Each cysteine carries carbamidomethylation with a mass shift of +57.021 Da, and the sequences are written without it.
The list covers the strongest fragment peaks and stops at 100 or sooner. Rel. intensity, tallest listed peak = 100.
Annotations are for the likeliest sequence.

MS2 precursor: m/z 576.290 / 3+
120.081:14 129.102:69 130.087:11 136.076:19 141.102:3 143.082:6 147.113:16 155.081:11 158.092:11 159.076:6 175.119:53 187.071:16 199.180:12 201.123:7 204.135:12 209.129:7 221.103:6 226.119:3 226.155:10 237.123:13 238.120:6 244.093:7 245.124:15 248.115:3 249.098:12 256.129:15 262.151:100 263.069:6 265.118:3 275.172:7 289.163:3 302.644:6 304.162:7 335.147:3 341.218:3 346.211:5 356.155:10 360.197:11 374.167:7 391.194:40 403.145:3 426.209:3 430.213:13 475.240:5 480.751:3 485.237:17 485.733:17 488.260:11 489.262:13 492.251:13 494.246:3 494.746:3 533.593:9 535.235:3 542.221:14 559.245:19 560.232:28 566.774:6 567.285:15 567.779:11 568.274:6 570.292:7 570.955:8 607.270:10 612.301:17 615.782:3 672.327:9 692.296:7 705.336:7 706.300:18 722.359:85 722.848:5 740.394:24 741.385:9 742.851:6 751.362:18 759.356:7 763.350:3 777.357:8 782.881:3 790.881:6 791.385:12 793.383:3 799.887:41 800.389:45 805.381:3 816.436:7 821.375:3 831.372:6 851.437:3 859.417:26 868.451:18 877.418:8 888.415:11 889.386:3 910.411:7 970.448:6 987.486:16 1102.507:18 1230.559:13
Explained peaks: 120.081 immonium F; 155.081 int(PG); 158.092 y1-NH3; 159.076 int(GT); 175.119 y1; 209.129 b2-NH3; 226.155 b2; 238.120 int(PGT-H2O); 244.093 int(QD); 256.129 int(PGT); 289.163 y2; 360.197 y3; 426.209 b8-NH3^2; 430.213 y7^2; 485.237 y8-H2O^2; 485.733 y8-NH3^2; 488.260 y4; 494.246 y8^2; 494.746 b9-NH3^2; 533.593 y14^3; 567.779 b10-H2O^2; 568.274 b10-NH3^2; 570.292 prec-H2O^3; 607.270 y10-NH3^2; 612.301 int(PGTLQD); 615.782 y10^2; 672.327 y11^2; 705.336 y6-NH3; 722.359 y6; 722.848 y12^2; 740.394 b7; 742.851 y13-NH3^2; 751.362 y13^2; 790.881 y14-H2O^2; 791.385 y14-NH3^2; 799.887 y14^2; 800.389 y14^2 iso1; 851.437 b8-NH3; 859.417 y7; 868.451 b8; 970.448 y8-NH3; 987.486 y8; 1102.507 y9; 1230.559 y10
Hits:
1) KPGTLQDQHFSQANR (confidence 99%)
Modifications: none; Calculated mass: 1725.8547 Da; Protein match: Taperin (TPRN, Q4KMQ1); Location: 508-522; Protein's organism: Homo sapiens; Precursor neutral mass: 1725.848 Da; Order taken from the database: F10-S11

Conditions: The biological source of the sample is Homo sapiens. Sample details: strain: OVISE; material: cultured cells; genotype: ARID1A mutant with tet-inducible wild-type ARID1A; treatment: doxycycline (ARID1A induction); dose: 1 µg/ml; time: 96 h; medium: RPMI 1640 with 10% fetal calf serum. Proteolysis: trypsin. Precursor fragmentation: HCD.